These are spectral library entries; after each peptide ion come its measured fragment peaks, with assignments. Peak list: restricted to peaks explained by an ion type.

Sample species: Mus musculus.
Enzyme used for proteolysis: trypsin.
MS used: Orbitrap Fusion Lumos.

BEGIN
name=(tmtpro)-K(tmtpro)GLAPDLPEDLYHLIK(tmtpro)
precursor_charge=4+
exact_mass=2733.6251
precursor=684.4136
peak_mz | Relative | assignment
--- | --- | ---
110.0710 | 39 | immonium H
136.0754 | 49 | immonium Y
199.1074 | 8 | PE-CO internal
223.1549 | 7 | HL-CO internal
227.1022 | 23 | PE internal
251.1498 | 12 | HL internal
301.1292 | 6 | YH internal
305.2140 | 14 | cleaved tag
342.1291 | 28 | PED internal
414.2132 | 8 | LYH internal
451.3194 | 61 | y1
455.2131 | 7 | DLPE internal
564.4034 | 63 | y2
677.4872 | 41 | y3
794.5376 | 7 | b2
814.5458 | 34 | y4
879.6264 | 8 | a3
907.6208 | 20 | b3
978.6580 | 44 | b4
1190.7372 | 88 | b6
1275.8262 | 9 | a7
1303.8212 | 89 | b7
1431.8103 | 7 | y9
1529.9166 | 9 | b9
1644.9427 | 100 | b10
1758.0251 | 33 | b11
1921.0913 | 10 | b12
END
Probability correct: 0.99